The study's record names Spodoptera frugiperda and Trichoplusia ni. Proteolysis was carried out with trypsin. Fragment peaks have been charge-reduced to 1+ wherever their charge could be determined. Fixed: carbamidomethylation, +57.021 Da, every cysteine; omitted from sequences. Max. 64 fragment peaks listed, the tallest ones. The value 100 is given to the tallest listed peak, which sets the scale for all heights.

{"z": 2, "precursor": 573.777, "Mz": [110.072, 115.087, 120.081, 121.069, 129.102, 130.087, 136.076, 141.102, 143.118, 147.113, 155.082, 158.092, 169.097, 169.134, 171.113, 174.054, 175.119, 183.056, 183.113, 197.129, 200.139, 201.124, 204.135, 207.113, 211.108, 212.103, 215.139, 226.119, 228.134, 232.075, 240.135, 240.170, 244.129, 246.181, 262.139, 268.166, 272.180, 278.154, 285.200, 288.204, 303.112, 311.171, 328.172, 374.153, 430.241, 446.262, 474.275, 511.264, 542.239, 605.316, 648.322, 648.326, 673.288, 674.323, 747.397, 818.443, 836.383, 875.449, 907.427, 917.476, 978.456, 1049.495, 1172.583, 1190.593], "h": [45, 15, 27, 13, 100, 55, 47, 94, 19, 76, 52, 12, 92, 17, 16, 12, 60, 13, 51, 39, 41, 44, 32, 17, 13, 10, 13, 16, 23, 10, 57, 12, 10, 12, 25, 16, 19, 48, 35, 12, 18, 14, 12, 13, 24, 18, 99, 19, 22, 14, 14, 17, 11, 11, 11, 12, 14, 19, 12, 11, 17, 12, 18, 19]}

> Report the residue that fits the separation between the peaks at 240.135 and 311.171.
The residue mass of alanine (A) is 71.037, which matches the gap of 71.036.

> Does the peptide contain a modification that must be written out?
Nope.

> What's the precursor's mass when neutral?
The neutral mass is 1145.539 Da, from (m/z − 1.00728) × 2.

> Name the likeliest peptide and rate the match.
1) PAAACAMPVMK (0.99)

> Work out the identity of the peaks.
y_1 147.113; y_2 278.154; y_4 474.275; y_5 605.316; y_7 836.383; y_8 907.427; y_9 978.456; y_10 1049.495; b_2 169.097; b_3 240.135; b_4 311.171; b_6 542.239; y_1-H2O 129.102; y_1-NH3 130.087; a_2 141.102; int AAC 303.112; int MPV 328.172